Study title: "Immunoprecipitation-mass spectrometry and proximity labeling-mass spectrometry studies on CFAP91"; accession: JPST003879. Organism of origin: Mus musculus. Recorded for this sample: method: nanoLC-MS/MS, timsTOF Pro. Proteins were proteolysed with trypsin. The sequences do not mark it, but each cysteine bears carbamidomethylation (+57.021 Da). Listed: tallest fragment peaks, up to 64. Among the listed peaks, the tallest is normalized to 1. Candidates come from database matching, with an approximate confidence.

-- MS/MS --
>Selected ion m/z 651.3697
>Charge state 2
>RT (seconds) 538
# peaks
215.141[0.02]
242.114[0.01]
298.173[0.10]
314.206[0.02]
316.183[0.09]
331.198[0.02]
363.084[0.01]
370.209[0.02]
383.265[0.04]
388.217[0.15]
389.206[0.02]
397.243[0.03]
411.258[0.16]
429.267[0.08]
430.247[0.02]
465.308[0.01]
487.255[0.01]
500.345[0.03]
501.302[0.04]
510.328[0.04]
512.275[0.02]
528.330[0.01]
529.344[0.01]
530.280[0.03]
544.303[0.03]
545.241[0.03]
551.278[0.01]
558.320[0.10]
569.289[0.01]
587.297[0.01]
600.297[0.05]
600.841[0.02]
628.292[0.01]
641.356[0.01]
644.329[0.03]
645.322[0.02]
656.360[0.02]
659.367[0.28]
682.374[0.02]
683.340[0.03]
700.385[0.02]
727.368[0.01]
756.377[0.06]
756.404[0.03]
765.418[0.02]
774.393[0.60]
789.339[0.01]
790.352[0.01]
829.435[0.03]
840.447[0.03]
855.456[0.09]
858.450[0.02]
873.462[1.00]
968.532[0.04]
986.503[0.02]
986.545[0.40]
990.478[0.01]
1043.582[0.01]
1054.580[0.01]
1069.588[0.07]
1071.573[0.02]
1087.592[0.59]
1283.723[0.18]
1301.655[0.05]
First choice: none found
Neutral mass: 1300.725 Da